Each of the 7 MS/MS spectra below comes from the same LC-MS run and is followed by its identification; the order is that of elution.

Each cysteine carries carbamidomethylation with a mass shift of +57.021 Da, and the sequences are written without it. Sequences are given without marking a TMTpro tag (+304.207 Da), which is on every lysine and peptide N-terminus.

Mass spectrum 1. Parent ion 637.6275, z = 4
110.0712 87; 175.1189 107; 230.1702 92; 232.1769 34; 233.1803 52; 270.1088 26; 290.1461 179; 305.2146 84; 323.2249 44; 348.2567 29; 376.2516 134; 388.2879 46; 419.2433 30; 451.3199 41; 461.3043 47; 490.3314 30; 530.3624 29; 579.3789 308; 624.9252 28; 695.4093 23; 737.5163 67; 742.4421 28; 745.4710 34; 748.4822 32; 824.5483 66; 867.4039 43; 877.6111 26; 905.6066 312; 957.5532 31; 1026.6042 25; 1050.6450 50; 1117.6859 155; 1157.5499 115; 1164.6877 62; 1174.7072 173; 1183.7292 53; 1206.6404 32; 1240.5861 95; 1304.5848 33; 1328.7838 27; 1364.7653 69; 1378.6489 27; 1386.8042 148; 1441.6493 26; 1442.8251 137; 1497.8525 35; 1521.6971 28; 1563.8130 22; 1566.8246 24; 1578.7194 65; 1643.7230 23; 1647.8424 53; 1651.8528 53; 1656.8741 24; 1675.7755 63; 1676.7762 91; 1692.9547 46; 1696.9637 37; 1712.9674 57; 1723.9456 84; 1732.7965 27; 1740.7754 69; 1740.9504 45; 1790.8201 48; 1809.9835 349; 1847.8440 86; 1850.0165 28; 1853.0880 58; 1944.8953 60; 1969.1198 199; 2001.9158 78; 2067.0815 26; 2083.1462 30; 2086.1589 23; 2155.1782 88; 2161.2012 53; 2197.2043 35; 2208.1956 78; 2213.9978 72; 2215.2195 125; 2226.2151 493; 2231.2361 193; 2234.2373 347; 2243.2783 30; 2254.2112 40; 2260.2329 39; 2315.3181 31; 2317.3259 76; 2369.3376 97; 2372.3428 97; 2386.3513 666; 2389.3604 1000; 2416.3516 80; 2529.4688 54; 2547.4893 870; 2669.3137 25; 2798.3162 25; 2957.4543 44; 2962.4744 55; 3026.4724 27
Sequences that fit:
  KSPENAEGKDGAK (high, 90%)
Cleavages seen: 8 of 12 | Protein match: High mobility group nucleosome-binding domain-containing protein 3 (Hmgn3, Q66H40) | Protein's organism: Rattus norvegicus
Interpreted peaks: 305.2146 = intact tag; 451.3199 = y1; 461.3043 = b3++; 579.3789 = y3; 737.5163 = b1; 824.5483 = b2; 1050.6450 = b4; 1164.6877 = b5; 1183.7292 = y6; 1364.7653 = b7; 1497.8525 = y9; 1723.9456 = y11; 1969.1198 = b10; 2547.4893 = parent

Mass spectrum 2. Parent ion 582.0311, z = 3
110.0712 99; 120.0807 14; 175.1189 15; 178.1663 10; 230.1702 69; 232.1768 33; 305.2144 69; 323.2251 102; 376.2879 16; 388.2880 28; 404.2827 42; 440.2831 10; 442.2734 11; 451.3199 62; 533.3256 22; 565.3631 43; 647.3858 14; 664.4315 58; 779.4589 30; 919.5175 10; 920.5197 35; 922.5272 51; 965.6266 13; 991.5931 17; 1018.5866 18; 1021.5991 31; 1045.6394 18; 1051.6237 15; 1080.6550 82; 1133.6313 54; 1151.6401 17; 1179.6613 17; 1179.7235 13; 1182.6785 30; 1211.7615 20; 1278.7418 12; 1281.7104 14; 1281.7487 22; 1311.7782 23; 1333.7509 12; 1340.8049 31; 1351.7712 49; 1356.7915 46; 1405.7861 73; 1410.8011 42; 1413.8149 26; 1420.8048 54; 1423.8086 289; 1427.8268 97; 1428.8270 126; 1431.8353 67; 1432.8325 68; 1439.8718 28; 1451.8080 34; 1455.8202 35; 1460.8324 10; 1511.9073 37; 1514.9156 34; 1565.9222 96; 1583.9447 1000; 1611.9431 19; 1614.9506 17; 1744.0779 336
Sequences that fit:
  VEKDVNK (high, 90%)
Cleavages seen: 6 of 6 | Protein match: FUN14 domain-containing protein 1 (Fundc1, Q5BJS4) | Protein's organism: Rattus norvegicus
Interpreted peaks: 305.2144 = intact tag; 376.2879 = a1; 404.2827 = b1; 451.3199 = y1; 533.3256 = b2; 565.3631 = y2; 647.3858 = b6++; 664.4315 = y3; 779.4589 = y4; 965.6266 = b3; 1080.6550 = b4; 1179.7235 = b5; 1211.7615 = y5; 1340.8049 = y6; 1744.0779 = parent

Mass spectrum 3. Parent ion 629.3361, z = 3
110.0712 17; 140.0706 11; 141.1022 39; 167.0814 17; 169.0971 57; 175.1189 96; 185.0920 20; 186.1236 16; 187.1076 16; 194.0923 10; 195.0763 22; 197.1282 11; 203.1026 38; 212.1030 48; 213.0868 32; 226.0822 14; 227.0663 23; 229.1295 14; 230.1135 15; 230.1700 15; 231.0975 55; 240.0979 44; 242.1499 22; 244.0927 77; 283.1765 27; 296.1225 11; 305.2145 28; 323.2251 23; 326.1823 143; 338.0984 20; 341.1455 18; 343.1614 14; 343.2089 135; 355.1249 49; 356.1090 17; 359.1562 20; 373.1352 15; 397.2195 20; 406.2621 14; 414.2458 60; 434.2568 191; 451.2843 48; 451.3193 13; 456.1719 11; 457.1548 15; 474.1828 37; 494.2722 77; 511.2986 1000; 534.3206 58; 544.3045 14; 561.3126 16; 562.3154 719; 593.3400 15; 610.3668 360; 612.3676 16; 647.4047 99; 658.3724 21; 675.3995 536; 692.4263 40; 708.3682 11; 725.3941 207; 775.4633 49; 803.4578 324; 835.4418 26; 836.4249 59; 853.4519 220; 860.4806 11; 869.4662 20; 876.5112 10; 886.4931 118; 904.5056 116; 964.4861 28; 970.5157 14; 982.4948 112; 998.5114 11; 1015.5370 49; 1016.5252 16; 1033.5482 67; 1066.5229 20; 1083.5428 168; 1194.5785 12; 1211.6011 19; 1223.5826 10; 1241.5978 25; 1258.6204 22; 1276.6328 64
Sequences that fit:
  EQLQTEQDVPAPAR (very high, 99%)
Cleavages seen: 12 of 13
Interpreted peaks: 141.1022 = int. PA-CO; 169.0971 = int. PA; 175.1189 = y1; 197.1282 = int. VP; 203.1026 = int. TE-CO; 212.1030 = int. QT-H2O; 213.0868 = int. TE-H2O; 229.1295 = y2-NH3; 230.1135 = int. QT; 231.0975 = int. TE; 242.1499 = int. QL; 244.0927 = int. QD; 305.2145 = intact tag; 326.1823 = y3-NH3; 341.1455 = int. QTE-H2O; 343.1614 = int. QDV; 343.2089 = y3; 355.1249 = int. EQD-H2O; 359.1562 = int. QTE; 373.1352 = int. EQD; 397.2195 = y4-NH3; 406.2621 = a1; 414.2458 = y4; 434.2568 = b1; 474.1828 = int. TEQD; 494.2722 = y5-NH3; 511.2986 = y5; 534.3206 = a2; 544.3045 = b2-H2O; 562.3154 = b2; 593.3400 = y6-NH3; 610.3668 = y6; 647.4047 = a3; 658.3724 = b3-NH3; 675.3995 = b3; 708.3682 = y7-NH3; 725.3941 = y7; 775.4633 = a4; 803.4578 = b4; 835.4418 = y8-H2O; 836.4249 = y8-NH3; 853.4519 = y8; 876.5112 = a5; 886.4931 = b5-H2O; 904.5056 = b5; 964.4861 = y9-H2O; 982.4948 = y9; 1015.5370 = b6-H2O; 1016.5252 = b6-NH3; 1033.5482 = b6; 1066.5229 = y10-NH3; 1083.5428 = y10; 1194.5785 = y11-NH3; 1211.6011 = y11; 1258.6204 = b8-H2O; 1276.6328 = b8

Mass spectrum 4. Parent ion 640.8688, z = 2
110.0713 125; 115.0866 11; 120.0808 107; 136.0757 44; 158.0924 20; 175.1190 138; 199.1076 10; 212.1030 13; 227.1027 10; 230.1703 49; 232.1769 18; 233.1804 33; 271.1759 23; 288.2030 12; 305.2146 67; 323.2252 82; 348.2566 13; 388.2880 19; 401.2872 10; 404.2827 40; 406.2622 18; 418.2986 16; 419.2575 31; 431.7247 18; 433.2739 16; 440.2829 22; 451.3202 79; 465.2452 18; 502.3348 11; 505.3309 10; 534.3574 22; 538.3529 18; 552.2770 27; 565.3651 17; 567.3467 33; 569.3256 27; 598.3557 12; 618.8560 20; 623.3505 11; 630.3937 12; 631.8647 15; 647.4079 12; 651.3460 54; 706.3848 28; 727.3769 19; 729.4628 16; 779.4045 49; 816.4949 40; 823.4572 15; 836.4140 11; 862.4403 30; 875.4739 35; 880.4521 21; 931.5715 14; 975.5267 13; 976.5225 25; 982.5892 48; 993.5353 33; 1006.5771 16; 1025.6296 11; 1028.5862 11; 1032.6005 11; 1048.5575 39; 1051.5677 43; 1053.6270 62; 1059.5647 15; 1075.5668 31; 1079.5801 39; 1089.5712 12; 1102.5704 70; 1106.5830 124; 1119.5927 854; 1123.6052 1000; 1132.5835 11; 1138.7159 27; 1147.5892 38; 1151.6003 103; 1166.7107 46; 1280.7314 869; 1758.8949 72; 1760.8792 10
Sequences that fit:
  CSVQTLLR (high, 90%)
Cleavages seen: 7 of 7 | Protein match: TNF receptor-associated factor (Traf3, A0A0G2K7X2) | Protein's organism: Rattus norvegicus
Interpreted peaks: 158.0924 = y1-NH3; 175.1190 = y1; 271.1759 = y2-NH3; 288.2030 = y2; 305.2146 = intact tag; 401.2872 = y3; 465.2452 = b1; 502.3348 = y4; 552.2770 = b2; 623.3505 = a3; 630.3937 = y5; 631.8647 = parent-H2O++; 651.3460 = b3; 729.4628 = y6; 779.4045 = b4; 816.4949 = y7; 862.4403 = b5-H2O; 880.4521 = b5; 975.5267 = b6-H2O; 993.5353 = b6; 1280.7314 = parent

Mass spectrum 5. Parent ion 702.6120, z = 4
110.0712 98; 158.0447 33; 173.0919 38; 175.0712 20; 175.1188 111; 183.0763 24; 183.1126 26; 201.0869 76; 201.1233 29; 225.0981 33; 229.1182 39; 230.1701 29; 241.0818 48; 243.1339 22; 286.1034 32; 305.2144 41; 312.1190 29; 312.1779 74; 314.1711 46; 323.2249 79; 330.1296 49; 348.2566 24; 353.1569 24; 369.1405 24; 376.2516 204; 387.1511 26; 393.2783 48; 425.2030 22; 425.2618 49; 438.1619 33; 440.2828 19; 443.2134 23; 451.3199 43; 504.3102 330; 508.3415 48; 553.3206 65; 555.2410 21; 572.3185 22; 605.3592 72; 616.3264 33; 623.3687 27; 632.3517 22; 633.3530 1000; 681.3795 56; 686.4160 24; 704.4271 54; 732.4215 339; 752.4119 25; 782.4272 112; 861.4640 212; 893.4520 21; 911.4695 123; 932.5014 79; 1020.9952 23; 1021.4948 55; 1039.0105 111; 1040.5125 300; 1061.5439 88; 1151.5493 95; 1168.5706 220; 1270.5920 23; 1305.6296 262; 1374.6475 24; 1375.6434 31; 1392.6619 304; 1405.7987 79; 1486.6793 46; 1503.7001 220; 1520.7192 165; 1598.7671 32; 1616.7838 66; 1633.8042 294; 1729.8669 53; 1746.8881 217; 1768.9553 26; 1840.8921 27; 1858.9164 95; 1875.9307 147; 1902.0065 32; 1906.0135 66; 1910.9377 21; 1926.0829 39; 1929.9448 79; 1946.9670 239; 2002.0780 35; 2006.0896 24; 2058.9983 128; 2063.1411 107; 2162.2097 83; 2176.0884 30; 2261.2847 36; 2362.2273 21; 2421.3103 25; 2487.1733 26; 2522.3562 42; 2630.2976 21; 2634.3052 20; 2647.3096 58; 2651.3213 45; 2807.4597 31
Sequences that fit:
  AQEVEAELLQSHQEETQQLHR (very high, 99%)
Cleavages seen: 20 of 20 | Protein match: Golgin subfamily A member 4 (Golga4, Q5U4E6) | Protein's organism: Rattus norvegicus
Interpreted peaks: 110.0712 = imm. H; 173.0919 = int. EA-CO; 175.1188 = y1; 183.0763 = int. EA-H2O; 201.0869 = int. EA; 201.1233 = int. EV-CO; 225.0981 = int. SH; 229.1182 = int. EV; 243.1339 = int. EL; 305.2144 = intact tag; 312.1190 = int. EAE-H2O; 312.1779 = y2; 314.1711 = int. AEL; 330.1296 = int. EAE; 348.2566 = a1; 353.1569 = int. QSH; 369.1405 = int. QEE-H2O; 376.2516 = b1; 387.1511 = int. QEE; 425.2618 = y3; 443.2134 = int. EAEL; 504.3102 = b2; 553.3206 = y4; 605.3592 = a3; 616.3264 = b3-NH3; 633.3530 = b3; 681.3795 = y5; 704.4271 = a4; 732.4215 = b4; 782.4272 = y6; 861.4640 = b5; 893.4520 = y7-H2O; 911.4695 = y7; 932.5014 = b6; 1040.5125 = y8; 1061.5439 = b7; 1151.5493 = y9-NH3; 1168.5706 = y9; 1305.6296 = y10; 1374.6475 = y11-H2O; 1375.6434 = y11-NH3; 1392.6619 = y11; 1503.7001 = y12-NH3; 1520.7192 = y12; 1616.7838 = y13-NH3; 1633.8042 = y13; 1729.8669 = y14-NH3; 1746.8881 = y14; 1858.9164 = y15-NH3; 1875.9307 = y15; 1929.9448 = y16-NH3; 1946.9670 = y16; 2058.9983 = y17-NH3

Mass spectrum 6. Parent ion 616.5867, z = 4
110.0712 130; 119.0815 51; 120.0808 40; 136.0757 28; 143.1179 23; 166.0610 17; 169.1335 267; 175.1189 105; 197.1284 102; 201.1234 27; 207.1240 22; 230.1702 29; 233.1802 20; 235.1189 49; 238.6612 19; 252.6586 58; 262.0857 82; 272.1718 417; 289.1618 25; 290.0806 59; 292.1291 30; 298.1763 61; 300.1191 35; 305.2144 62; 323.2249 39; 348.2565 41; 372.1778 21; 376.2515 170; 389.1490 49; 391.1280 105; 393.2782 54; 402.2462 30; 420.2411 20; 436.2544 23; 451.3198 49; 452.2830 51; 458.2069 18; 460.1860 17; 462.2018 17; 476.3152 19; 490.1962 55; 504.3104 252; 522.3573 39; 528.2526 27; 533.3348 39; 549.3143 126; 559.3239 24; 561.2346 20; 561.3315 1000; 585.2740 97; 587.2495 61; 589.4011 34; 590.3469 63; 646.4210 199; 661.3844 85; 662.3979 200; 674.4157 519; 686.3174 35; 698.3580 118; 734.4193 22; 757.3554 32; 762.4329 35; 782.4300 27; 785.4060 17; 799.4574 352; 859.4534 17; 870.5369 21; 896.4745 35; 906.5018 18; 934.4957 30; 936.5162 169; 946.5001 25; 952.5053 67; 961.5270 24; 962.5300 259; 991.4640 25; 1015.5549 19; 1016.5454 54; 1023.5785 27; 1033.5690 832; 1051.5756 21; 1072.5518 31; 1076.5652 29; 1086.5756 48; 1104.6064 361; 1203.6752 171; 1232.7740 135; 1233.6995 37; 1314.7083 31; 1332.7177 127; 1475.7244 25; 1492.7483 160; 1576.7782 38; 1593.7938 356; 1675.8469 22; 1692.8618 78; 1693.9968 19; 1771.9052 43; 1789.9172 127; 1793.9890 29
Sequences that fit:
  AQGLPVTCEVAPHHLFLNR (very high, 99%)
Cleavages seen: 18 of 18 | Protein match: Multifunctional protein CAD (Cad, A0A8I5ZMM2) | Protein's organism: Rattus norvegicus
Interpreted peaks: 110.0712 = imm. H; 120.0808 = imm. F; 169.1335 = int. PV-CO; 175.1189 = y1; 197.1284 = int. PV; 201.1234 = int. VT; 207.1240 = int. PH-CO; 235.1189 = int. PH; 262.0857 = int. TC; 289.1618 = y2; 290.0806 = int. CE; 298.1763 = int. PVT; 305.2144 = intact tag; 348.2565 = a1; 372.1778 = int. PHH; 376.2515 = b1; 389.1490 = int. CEV; 391.1280 = int. TCE; 402.2462 = y3; 458.2069 = int. PVTC; 460.1860 = int. CEVA; 476.3152 = a2; 490.1962 = int. VTCE; 504.3104 = b2; 533.3348 = a3; 549.3143 = y4; 561.3315 = b3; 587.2495 = int. PVTCE; 646.4210 = a4; 662.3979 = y5; 674.4157 = b4; 686.3174 = int. PVTCEV; 782.4300 = y6-NH3; 799.4574 = y6; 870.5369 = b6; 936.5162 = y7; 1016.5454 = y8-NH3; 1033.5690 = y8; 1104.6064 = y9; 1203.6752 = y10; 1314.7083 = y11-H2O; 1332.7177 = y11; 1475.7244 = y12-NH3; 1492.7483 = y12; 1576.7782 = y13-NH3; 1593.7938 = y13; 1675.8469 = y14-NH3; 1692.8618 = y14; 1771.9052 = y15-H2O; 1789.9172 = y15

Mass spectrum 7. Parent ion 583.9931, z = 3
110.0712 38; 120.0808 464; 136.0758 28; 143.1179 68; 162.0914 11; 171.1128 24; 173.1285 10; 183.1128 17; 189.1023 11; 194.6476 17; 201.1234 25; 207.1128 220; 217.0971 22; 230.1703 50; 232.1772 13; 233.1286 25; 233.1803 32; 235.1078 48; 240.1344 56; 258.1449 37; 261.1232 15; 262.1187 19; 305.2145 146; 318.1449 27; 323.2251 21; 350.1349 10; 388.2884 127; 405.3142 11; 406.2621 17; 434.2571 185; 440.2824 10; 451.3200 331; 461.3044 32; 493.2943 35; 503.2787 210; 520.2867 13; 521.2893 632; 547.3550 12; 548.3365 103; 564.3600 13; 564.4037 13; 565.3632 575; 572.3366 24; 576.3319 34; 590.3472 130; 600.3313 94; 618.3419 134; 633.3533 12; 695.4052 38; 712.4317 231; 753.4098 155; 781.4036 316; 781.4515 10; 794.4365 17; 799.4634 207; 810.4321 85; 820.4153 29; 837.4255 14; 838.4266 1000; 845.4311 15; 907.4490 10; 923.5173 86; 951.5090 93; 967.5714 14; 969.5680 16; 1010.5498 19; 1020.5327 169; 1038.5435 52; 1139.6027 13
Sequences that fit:
  ESPYGLSFNK (very high, 99%)
Cleavages seen: 9 of 9 | Protein match: Tight junction protein ZO-1 (Tjp1, A0A0G2K2P5) | Protein's organism: Rattus norvegicus
Interpreted peaks: 120.0808 = imm. F; 136.0758 = imm. Y; 143.1179 = int. GL-CO; 171.1128 = int. GL; 173.1285 = int. LS-CO; 183.1128 = int. LS-H2O; 201.1234 = int. LS; 207.1128 = int. SF-CO; 217.0971 = int. SF-H2O; 233.1286 = int. PY-CO; 235.1078 = int. SF; 240.1344 = int. GLS-H2O; 258.1449 = int. GLS; 261.1232 = int. PY; 262.1187 = int. FN; 305.2145 = intact tag; 318.1449 = int. PYG; 406.2621 = a1; 434.2571 = b1; 451.3200 = y1; 493.2943 = a2; 503.2787 = b2-H2O; 521.2893 = b2; 547.3550 = y2-H2O; 548.3365 = y2-NH3; 565.3632 = y2; 590.3472 = a3; 600.3313 = b3-H2O; 618.3419 = b3; 695.4052 = y3-NH3; 712.4317 = y3; 753.4098 = a4; 781.4036 = b4; 781.4515 = y4-H2O; 799.4634 = y4; 810.4321 = a5; 820.4153 = b5-H2O; 838.4266 = b5; 923.5173 = a6; 951.5090 = b6; 969.5680 = y6; 1010.5498 = a7; 1020.5327 = b7-H2O; 1038.5435 = b7

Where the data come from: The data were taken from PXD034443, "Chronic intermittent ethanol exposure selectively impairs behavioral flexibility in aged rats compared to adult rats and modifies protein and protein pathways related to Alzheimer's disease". Source organism: Rattus norvegicus. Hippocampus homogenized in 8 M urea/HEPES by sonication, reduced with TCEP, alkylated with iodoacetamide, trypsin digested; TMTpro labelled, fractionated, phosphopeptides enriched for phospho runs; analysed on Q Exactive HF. Experimental condition: material: hippocampus; time: aged (70 weeks old at start); tmt mix: ethanol gavage and water gavage rats; fraction: 7. Protein cleavage by trypsin. What were the spectra measured on? Q Exactive HF.